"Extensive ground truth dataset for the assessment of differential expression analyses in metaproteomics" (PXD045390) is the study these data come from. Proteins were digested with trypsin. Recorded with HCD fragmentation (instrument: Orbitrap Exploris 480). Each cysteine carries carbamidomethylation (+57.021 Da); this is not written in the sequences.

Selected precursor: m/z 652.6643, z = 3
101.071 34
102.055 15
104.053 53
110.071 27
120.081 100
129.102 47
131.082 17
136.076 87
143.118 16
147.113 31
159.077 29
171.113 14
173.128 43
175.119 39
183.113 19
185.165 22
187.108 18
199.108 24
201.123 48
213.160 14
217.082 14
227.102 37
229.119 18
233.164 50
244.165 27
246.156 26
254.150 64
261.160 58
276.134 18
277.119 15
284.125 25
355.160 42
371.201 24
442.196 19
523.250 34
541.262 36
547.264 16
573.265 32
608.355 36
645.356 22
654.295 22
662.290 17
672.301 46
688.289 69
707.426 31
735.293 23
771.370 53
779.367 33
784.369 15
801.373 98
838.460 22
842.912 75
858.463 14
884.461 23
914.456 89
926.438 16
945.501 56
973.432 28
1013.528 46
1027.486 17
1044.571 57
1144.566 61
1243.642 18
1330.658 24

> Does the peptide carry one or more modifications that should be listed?
No, there is none to report.

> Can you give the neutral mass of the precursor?
It comes to 1954.971 Da, via (m/z − 1.00728) × 3.

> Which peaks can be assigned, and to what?
- imm(E), 102.055
- imm(M), 104.053
- imm(H), 110.071
- y1-H2O, 129.102
- a2, 131.082
- y1, 147.113
- b2, 159.077
- a3, 244.165
- b3-H2O, 254.150
- internal PEG, 284.125
- internal PEGA, 355.160
- y3, 371.201
- internal PEGAS, 442.196
- internal PEGASV, 541.262
- y5, 573.265
- y6, 688.289
- y7, 801.373
- y16^2+, 842.912
- y8, 914.456
- y9, 1013.528
- y10, 1144.566
- y11, 1243.642
- y12, 1330.658

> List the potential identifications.
ASIPEGASVMVILDSDHSK 0.99

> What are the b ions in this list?
b2.